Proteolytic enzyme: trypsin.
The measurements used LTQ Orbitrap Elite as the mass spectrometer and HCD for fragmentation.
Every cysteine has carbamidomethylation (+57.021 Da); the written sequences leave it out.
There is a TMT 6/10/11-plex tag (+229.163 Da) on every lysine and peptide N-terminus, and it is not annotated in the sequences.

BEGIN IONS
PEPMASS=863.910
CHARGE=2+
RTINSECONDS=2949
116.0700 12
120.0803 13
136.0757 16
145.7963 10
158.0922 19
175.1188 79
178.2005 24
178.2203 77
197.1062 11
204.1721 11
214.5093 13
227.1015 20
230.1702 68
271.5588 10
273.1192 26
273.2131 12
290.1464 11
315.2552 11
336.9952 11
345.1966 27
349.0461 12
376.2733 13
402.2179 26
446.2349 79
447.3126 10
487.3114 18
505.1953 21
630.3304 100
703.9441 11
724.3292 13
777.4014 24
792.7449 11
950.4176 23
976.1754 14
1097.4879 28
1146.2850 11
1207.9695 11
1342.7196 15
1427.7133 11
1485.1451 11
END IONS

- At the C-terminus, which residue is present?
  That is arginine (R).

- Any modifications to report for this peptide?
  The answer is no.

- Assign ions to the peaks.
  m/z 175.1188: y1 +R
m/z 290.1464: y2 +D
m/z 446.2349: y4 +GV
m/z 724.3292: y6 +YD
m/z 950.4176: y8 +PE
m/z 1097.4879: y9 +F
m/z 345.1966: b1 +D
m/z 402.2179: b2 +G
m/z 630.3304: b4 +LD
m/z 777.4014: b5 +F
m/z 158.0922: y1-NH3
m/z 273.1192: y2-NH3
m/z 487.3114: a3
m/z 227.1015: int PE
m/z 505.1953: int PEYD
m/z 120.0803: immonium F
m/z 136.0757: immonium Y
m/z 230.1702: whole tag

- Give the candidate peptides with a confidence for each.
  {"DGLDFPEYDGVDR": 0.99}

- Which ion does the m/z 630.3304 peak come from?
  That's b4 at m/z 630.3304, in other words the first 4 residues (DGLD), charge 1+.

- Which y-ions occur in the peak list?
  y1, y2, y4, y6, y8 and y9.

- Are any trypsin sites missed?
  There are none.